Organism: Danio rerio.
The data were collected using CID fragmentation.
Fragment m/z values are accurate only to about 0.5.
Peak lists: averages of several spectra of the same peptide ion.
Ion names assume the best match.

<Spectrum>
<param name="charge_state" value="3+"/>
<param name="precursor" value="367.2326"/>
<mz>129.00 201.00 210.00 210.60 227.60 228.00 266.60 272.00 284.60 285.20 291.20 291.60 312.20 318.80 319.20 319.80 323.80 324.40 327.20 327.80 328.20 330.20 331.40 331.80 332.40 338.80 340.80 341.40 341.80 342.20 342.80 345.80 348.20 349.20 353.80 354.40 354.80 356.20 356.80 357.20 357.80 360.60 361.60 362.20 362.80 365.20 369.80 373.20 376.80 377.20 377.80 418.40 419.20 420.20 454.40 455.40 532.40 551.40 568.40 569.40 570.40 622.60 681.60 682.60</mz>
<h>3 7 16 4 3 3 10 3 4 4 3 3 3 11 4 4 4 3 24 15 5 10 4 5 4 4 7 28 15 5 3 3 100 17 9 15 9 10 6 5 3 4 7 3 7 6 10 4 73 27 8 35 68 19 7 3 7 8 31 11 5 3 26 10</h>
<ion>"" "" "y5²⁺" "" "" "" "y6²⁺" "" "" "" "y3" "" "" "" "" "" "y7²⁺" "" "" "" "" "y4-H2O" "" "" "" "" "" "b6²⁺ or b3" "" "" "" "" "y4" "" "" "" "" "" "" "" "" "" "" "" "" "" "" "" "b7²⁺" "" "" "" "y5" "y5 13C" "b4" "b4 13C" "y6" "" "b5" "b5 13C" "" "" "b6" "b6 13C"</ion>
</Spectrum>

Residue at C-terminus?
Lysine (K)

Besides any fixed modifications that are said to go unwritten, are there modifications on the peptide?
No, none to report.

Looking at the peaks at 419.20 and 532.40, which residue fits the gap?
The gap equals 113.20 and corresponds to leucine or isoleucine (L/I), which has a residue mass of 113.08.

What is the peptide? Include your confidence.
1. KVILNIAGSGK (confident, 99%)